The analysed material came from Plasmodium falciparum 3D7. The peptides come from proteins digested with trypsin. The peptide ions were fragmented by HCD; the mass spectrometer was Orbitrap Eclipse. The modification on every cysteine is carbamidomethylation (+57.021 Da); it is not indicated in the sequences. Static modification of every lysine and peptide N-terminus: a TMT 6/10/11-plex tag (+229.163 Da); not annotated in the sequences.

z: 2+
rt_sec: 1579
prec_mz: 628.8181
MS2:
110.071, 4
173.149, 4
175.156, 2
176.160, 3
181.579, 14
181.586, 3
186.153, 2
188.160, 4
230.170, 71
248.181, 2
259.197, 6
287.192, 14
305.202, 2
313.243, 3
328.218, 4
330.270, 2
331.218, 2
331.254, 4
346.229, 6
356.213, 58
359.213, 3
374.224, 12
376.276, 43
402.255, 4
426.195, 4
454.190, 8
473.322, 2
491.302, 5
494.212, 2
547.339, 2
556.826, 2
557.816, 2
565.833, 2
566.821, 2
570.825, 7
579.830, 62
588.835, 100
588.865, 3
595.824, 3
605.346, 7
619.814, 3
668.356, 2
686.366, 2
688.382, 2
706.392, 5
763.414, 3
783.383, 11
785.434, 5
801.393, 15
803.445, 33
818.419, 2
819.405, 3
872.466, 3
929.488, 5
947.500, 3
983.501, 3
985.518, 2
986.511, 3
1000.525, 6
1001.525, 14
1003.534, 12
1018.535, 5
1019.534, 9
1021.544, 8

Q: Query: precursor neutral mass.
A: It is 1255.622 Da, since (m/z − 1.00728) × 2 gives that value.

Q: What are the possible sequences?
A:
1. GS[Phospho]PTNDK (confident)

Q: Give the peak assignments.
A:
376.28	y1
491.30	y2
605.35	y3
706.39	y4
803.45	y5
287.19	b1
454.19	b2
688.38	y4-H2O
785.43	y5-H2O
872.47	y6-H3PO4
356.21	b2-H3PO4
668.36	b5-H3PO4
783.38	b6-H3PO4
259.20	a1
426.20	a2
579.83	p-H3PO4(2+)
619.81	p-H2O(2+)
230.17	cleaved tag

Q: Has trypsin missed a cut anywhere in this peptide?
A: No, none.